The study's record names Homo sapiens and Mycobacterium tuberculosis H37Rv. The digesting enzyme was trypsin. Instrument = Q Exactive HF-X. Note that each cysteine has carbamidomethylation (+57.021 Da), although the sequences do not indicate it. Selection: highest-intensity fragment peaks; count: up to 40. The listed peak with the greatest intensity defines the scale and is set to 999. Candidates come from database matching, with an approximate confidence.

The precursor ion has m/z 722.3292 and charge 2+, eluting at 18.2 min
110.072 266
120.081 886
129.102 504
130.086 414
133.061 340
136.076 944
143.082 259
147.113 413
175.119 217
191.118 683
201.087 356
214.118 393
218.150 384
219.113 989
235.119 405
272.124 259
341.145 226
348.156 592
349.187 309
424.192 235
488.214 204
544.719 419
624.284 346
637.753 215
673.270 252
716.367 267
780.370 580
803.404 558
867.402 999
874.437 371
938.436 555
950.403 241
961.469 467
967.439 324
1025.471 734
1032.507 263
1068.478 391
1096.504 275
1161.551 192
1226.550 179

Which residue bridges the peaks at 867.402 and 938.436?
The separation is 71.034, consistent with alanine (A) at residue mass 71.037.

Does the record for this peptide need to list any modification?
Reportable modification: yes; oxidation on M12.

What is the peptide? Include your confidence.
FAEASASGSSVM[Oxidation]AGR (firm)

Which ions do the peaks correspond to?
y1 175.119, y8 780.370, y9 867.402, y10 938.436, y11 1025.471, y12 1096.504, b2 219.113, b3 348.156, y8-CH4SO 716.367, y9-CH4SO 803.404, y10-CH4SO 874.437, y11-CH4SO 961.469, y12-CH4SO 1032.507, y13-CH4SO 1161.551, b5-H2O 488.214, a2 191.118, AEA internal 272.124, Imm-F 120.081